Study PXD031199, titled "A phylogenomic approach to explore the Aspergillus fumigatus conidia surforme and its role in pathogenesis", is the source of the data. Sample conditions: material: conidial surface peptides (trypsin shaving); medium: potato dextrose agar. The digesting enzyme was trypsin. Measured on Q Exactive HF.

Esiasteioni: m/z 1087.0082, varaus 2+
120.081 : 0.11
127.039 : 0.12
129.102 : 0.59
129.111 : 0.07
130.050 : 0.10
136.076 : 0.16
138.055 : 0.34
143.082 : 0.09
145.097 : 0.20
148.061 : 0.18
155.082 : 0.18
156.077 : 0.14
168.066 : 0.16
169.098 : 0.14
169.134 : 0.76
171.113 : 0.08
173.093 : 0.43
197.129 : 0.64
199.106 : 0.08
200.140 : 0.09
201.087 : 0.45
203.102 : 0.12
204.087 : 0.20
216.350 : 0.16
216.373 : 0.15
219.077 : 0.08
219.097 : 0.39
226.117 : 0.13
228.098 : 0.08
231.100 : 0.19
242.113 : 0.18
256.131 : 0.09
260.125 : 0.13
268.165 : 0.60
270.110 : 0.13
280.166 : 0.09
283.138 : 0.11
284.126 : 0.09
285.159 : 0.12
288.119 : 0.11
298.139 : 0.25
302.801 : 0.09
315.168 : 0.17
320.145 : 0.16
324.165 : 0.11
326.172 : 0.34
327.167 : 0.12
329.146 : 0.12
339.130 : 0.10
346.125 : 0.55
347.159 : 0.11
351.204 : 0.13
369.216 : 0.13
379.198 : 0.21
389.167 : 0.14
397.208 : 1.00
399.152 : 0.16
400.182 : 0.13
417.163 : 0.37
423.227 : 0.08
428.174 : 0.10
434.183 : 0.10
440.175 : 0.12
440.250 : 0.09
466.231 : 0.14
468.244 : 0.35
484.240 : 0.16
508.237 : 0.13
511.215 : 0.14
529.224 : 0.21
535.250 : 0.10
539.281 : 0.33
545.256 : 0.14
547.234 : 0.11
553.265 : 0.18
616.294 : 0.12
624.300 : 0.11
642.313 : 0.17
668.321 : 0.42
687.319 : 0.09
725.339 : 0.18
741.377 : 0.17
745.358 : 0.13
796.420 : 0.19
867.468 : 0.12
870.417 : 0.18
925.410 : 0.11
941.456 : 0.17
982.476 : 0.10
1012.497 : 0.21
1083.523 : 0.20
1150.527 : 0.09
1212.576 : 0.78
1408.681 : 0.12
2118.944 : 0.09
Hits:
- TEDAKPVEAAAEPVAESSATAE, 0.99
Elemental formula: C90H145N23O39
Monoisotopic mass: 2172.0070 Da
Error: -2.4 ppm
Matched intensity: 47%
Labelled peaks: 148.06 y(1) | 219.10 y(2) | 320.15 y(3) | 231.10 b(2) | 346.13 b(3) | 417.16 b(4) | 545.26 b(5) | 642.31 b(6) | 741.38 b(7) | 870.42 b(8) | 941.46 b(9) | 1012.50 b(10) | 1083.52 b(11) | 1212.58 b(12) | 1408.68 b(14) | 130.05 y(1)-H2O | 201.09 y(2)-H2O | 547.23 y(6)-H2O | 399.15 b(4)-H2O | 624.30 b(6)-H2O | 203.10 a(2) | 389.17 a(4) | 242.11 internal SAT-H2O | 260.13 internal SAT | 268.17 internal PVA | 270.11 internal AES-H2O | 288.12 internal AES | 298.14 internal AEP | 315.17 internal DAK | 326.17 internal PVE | 397.21 internal PVEA | 468.24 internal PVEAA | 484.24 internal PVAES | 539.28 internal PVEAAA